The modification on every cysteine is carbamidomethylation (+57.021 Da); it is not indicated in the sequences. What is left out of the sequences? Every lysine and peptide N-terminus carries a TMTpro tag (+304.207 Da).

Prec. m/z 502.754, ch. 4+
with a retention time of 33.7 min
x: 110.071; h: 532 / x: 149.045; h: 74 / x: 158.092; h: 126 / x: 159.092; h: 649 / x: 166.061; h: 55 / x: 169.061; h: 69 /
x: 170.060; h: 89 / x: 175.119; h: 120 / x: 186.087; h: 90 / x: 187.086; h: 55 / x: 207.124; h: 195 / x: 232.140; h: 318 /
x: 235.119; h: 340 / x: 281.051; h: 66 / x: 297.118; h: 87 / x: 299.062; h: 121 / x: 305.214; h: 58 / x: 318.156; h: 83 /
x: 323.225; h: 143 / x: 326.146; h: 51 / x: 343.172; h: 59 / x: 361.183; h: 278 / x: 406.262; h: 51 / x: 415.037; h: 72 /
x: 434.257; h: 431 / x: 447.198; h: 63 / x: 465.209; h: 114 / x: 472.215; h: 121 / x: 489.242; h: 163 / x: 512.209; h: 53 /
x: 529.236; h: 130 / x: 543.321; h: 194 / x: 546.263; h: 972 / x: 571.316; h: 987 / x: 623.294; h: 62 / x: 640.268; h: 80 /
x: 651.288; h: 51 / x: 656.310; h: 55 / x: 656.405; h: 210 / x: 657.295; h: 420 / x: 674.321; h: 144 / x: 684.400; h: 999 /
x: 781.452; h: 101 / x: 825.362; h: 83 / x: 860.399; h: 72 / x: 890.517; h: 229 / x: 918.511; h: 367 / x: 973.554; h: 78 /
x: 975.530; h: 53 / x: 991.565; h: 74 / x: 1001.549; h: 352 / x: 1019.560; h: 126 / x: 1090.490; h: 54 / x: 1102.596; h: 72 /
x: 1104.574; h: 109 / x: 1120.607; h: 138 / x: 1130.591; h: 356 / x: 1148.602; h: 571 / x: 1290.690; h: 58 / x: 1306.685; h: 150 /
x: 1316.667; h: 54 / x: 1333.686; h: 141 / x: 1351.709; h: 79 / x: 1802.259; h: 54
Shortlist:
* EHLPHTEWQGQEGR, probability 99%
Modified residues: only the fixed ones
Explained intensity: 83%
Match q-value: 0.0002
Protein's organism: Rattus norvegicus
Order not shown by the fragments: none
Fragment matches: 110.071: Imm-H, 158.092: y1-NH3, 159.092: Imm-W, 175.119: y1, 186.087: internal QG, 207.124: internal PH-CO, 232.140: y2, 235.119: internal PH, 305.214: whole tag, 343.172: y3-H2O, 361.183: y3, 406.262: a1, 434.257: b1, 465.209: internal PHTE, 472.215: y4-NH3, 489.242: y4, 529.236: y5-NH3, 543.321: a2, 546.263: y5, 571.316: b2, 651.288: internal PHTEW, 656.310: y6-H2O, 656.405: a3, 657.295: y6-NH3, 674.321: y6, 684.400: b3, 781.452: b4, 860.399: y7, 890.517: a5, 918.511: b5, 991.565: a6, 1001.549: b6-H2O, 1019.560: b6, 1090.490: y9, 1120.607: a7, 1130.591: b7-H2O, 1148.602: b7, 1316.667: b8-H2O

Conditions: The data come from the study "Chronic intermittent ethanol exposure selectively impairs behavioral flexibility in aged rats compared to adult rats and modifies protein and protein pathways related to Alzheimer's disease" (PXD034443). This one is from Rattus norvegicus. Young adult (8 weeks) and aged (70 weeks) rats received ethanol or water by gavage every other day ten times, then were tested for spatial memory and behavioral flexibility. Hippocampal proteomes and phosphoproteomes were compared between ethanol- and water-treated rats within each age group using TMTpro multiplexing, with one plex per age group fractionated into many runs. Sample conditions: material: hippocampus; time: young adult (8 weeks old at start); tmt mix: ethanol gavage and water gavage rats; fraction: 12. The protein sample was treated with trypsin for digestion. The mass spectrometer used for acquisition was Q Exactive HF.